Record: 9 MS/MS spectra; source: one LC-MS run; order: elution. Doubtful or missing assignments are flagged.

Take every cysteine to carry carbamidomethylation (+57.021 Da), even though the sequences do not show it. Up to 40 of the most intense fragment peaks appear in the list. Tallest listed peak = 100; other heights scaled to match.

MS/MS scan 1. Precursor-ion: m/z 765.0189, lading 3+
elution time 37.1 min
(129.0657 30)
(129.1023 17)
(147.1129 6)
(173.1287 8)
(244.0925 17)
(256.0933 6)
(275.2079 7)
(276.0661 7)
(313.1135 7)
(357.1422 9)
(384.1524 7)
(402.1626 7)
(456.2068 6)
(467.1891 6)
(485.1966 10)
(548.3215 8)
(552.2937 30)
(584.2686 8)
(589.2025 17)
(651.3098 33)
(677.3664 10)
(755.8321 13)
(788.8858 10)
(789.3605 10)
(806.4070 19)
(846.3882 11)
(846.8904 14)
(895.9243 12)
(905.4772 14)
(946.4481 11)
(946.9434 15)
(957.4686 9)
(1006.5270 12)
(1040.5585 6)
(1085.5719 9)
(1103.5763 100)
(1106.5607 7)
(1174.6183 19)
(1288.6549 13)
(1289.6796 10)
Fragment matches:
129.07  b2
129.10  y1-H2O
147.11  y1
244.09  b3
275.21  y2
276.07  internal-DC
384.15  b5-H2O
402.16  b5
485.20  b6-H2O
548.32  y4
552.29  y9 2+
584.27  b7-H2O
677.37  y5
806.41  y6
846.39  y14 2+
846.89  y14 2+ iso1
895.92  y15 2+
905.48  y7
946.45  y16 2+
946.94  y16 2+ iso1
1006.53  y8
1085.57  y9-H2O
1103.58  y9
1174.62  y10
1288.65  y11
Suggested sequence: GADGTTVDCQNAPTVEECLKK [firm]
Chemical formula: C92H153N27O37S2
Cleavages seen: 15 of 20

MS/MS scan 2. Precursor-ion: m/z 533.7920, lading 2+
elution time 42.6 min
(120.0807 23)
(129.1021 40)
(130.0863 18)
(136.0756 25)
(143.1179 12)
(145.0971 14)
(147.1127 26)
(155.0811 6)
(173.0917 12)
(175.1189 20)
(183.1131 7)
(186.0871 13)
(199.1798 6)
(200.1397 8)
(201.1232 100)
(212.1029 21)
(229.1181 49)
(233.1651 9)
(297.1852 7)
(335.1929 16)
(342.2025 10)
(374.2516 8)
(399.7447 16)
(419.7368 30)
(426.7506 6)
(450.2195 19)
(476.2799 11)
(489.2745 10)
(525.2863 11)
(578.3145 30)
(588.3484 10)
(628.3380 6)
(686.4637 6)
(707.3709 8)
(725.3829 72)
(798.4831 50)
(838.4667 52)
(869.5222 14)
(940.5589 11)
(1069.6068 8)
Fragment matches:
120.08  imm(F)
129.10  y1-H2O
130.09  y1-NH3
147.11  y1
201.12  a2
229.12  b2
335.19  y3
342.20  b3
419.74  y7 2+
450.22  y4
476.28  y8 2+
489.27  b4
578.31  y5
707.37  y6-H2O
725.38  y6
838.47  y7
Suggested sequence: N(deam)LLFKDSTK [firm]
Chemical formula: C48H79N11O16
Cleavages seen: 7 of 8

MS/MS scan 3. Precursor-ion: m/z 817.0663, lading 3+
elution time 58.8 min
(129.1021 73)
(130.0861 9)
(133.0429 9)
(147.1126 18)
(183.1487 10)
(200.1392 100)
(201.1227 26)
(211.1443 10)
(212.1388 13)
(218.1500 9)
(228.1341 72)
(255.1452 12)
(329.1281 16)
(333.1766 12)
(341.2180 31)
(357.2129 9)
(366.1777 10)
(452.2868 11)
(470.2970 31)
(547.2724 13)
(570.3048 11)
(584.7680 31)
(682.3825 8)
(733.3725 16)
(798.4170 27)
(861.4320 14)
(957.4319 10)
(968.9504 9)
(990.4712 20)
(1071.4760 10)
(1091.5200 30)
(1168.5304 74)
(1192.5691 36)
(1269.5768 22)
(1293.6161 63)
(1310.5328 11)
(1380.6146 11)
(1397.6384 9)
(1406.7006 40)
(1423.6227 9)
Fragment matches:
129.10  y1-H2O
130.09  y1-NH3
133.04  imm(C(cam))
147.11  y1
201.12  a2
329.13  internal-PAC
333.18  y6-NH3 2+
357.21  b3
452.29  b4-H2O
470.30  b4
584.77  y10 2+
682.38  y6
798.42  b7
957.43  y8
1071.48  y9
1168.53  y10
1269.58  y11
1380.61  y12-H2O
Suggested sequence: DIKLPACPRQ(deam)TPNCDTTSFVK [good]
Chemical formula: C104H169N29O35S2
Cleavages seen: 9 of 20
Protein match: Complement component c3-1 (C3, F8R8R0)

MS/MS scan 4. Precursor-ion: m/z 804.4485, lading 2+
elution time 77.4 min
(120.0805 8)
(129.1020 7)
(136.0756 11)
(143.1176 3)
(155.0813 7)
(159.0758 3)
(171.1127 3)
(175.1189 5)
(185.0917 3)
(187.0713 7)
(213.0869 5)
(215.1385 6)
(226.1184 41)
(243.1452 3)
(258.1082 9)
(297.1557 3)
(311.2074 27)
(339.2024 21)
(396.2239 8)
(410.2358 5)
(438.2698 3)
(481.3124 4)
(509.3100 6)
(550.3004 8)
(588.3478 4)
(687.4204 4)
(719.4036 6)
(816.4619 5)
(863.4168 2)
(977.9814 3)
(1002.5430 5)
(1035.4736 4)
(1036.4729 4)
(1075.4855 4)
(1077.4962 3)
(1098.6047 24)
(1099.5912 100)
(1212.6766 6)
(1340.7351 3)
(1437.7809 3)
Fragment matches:
143.12  a2
155.08  internal-PG
171.11  b2
175.12  y1
226.12  internal-APG
297.16  internal-APGA
339.20  internal-PGAI
396.22  b5
481.31  a6
509.31  b6
550.30  y9 2+
588.35  y5
687.42  y6
719.40  y13 2+
816.46  y7
1002.54  y8
1099.59  y9
1212.68  y10
1340.74  y12
1437.78  y13
Suggested sequence: VAPGAIPWQ(deam)VSVQVR [firm]
Chemical formula: C74H118N20O20
Cleavages seen: 9 of 14

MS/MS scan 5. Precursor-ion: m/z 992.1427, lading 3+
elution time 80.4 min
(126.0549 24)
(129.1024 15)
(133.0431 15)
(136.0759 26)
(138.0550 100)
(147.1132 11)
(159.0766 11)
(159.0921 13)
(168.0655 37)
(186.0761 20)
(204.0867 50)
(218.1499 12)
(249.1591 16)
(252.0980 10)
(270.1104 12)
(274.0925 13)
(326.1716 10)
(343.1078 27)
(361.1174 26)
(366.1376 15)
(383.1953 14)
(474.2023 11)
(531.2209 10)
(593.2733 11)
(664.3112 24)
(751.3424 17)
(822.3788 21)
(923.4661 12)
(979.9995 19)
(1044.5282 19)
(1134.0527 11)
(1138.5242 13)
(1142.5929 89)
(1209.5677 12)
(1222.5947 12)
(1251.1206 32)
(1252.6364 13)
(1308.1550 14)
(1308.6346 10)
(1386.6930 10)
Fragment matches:
129.10  y1-H2O
133.04  imm(C(cam))
147.11  y1
218.15  y2
326.17  internal-PVE
343.11  b3-H2O
361.12  b3
474.20  b4
531.22  b5
923.47  y17 2+
980.00  y18 2+
1044.53  y19 2+
1142.59  y21 2+
1222.59  y22 2+
1251.12  y23 2+
Suggested sequence: (ac)-ASCLGCPVEIDDNSEDLRSPLSVSIAK [speculative]

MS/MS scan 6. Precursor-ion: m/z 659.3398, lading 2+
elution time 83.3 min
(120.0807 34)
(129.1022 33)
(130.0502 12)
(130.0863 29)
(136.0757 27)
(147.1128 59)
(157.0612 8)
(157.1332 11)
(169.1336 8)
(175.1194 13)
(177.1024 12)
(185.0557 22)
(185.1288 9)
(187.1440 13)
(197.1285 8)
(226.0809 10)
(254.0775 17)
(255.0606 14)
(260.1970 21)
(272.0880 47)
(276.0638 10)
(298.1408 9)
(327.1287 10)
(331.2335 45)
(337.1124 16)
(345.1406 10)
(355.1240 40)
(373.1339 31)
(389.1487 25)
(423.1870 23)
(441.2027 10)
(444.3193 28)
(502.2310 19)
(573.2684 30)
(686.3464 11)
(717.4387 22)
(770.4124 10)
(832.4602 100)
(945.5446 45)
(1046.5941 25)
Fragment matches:
129.10  y1-H2O
130.05  a1
130.09  y1-NH3
147.11  y1
157.13  internal-IA-CO
185.13  internal-IA
254.08  b2-H2O
255.06  b2-NH3
260.20  y2
272.09  b2
276.06  internal-DC
331.23  y3
345.14  a3
355.12  b3-H2O
373.13  b3
389.15  internal-IDC
444.32  y4
502.23  internal-IDCI
717.44  y6
832.46  y7
945.54  y8
1046.59  y9
Suggested sequence: (ac)-DNTIDCIIAIK [fair]

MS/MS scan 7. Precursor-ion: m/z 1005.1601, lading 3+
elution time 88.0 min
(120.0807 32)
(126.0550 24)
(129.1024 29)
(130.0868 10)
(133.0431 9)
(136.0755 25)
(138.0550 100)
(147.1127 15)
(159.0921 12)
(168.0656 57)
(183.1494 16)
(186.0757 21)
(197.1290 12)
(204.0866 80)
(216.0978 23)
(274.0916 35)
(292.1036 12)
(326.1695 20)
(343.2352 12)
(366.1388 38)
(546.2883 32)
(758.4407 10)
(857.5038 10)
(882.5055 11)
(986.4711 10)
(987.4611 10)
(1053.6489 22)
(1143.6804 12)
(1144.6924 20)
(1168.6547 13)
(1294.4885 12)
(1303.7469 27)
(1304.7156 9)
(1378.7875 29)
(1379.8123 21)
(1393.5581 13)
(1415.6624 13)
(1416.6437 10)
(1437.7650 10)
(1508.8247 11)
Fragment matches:
129.10  y1-H2O
130.09  y1-NH3
133.04  imm(C(cam))
147.11  y1
546.29  y5
758.44  y7
857.50  y8
1053.65  y10
1168.65  y11
1294.49  b11
1378.79  y13
1393.56  b12
Suggested sequence: SKECDN(deam)DDDTLVLEPIDPVVVLPSNTK [fair]

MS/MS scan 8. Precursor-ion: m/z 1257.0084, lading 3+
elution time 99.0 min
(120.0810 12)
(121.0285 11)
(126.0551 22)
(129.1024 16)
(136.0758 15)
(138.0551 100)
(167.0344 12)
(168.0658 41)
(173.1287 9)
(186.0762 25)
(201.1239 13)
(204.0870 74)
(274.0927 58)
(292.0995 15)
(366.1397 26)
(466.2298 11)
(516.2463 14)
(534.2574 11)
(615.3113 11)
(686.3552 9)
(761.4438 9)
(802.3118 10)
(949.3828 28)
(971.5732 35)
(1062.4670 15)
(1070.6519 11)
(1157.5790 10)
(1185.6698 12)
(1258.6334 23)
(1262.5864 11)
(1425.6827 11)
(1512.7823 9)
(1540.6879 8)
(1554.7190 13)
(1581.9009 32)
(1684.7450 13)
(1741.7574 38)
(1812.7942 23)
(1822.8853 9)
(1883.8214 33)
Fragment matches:
120.08  imm(F)
136.08  imm(Y)
761.44  y6
971.57  y8
1070.65  y9
1185.67  y10
1581.90  y14
Suggested sequence: AVGMFQN(deam)GICVAEPVKVSVSLPLSVDVPLPYQVVR [tentative]

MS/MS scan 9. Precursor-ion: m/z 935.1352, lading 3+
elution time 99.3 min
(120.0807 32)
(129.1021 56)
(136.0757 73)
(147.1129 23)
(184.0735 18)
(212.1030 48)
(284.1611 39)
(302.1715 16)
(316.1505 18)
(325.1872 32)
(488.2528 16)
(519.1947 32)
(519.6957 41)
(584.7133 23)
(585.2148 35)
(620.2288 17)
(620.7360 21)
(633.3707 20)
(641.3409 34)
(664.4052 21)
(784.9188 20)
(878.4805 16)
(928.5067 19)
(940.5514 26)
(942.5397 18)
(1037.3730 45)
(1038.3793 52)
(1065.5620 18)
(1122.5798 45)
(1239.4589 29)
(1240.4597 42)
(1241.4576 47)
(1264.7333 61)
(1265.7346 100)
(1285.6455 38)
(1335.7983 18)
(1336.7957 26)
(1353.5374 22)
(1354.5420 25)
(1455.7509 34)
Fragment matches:
129.10  y1-H2O
136.08  imm(Y)
147.11  y1
325.19  internal-PNI
488.25  internal-PNIY
664.41  y5
940.55  y7
1037.37  b9
1038.38  b9 iso1
1239.46  b11
1240.46  b11 iso1
1241.46  b11 iso2
1264.73  y10
1265.73  y10 iso1
Suggested sequence: MPYGCGEQNMALLAPNIYILQYLK as its M+3 isotope [good]
Chemical formula: C127H198N30O35S3
Cleavages seen: 6 of 23

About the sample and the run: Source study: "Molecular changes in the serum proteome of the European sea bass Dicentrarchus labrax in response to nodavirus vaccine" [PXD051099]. Taxonomy: Dicentrarchus labrax. Experimental condition: material: blood serum. Proteins were cut into peptides with trypsin. The mass spectrometer was Orbitrap Exploris 480.